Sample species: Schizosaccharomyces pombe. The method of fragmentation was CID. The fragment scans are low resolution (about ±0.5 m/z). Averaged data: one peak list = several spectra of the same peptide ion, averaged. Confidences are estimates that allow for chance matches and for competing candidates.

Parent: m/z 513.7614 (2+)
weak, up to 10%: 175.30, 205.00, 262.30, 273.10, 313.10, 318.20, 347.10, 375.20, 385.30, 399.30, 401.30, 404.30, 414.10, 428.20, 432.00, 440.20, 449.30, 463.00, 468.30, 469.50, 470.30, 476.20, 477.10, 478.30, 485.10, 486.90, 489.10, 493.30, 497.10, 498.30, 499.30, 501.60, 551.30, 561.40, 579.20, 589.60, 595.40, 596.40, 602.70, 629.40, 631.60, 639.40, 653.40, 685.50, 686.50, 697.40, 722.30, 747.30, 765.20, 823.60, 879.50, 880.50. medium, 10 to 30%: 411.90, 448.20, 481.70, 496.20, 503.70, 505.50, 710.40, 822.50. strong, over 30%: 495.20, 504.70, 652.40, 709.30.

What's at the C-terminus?
The residue is arginine (R).

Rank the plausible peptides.
1. FGIGGFWSR, probability 99%

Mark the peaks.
{"y1": 175.30, "b2": 205.00, "y2": 262.30, "b3": 318.20, "b4": 375.20, "y7^2": 411.90, "y3": 448.20, "y3 isotope": 449.30, "precursor-H2O^2": 504.70, "b6-H2O": 561.40, "b6": 579.20, "y4": 595.40, "y4 isotope": 596.40, "y5": 652.40, "y5 isotope": 653.40, "y6": 709.30, "y6 isotope": 710.40, "b7": 765.20, "y7": 822.50, "y7 isotope": 823.60, "y8": 879.50, "y8 isotope": 880.50}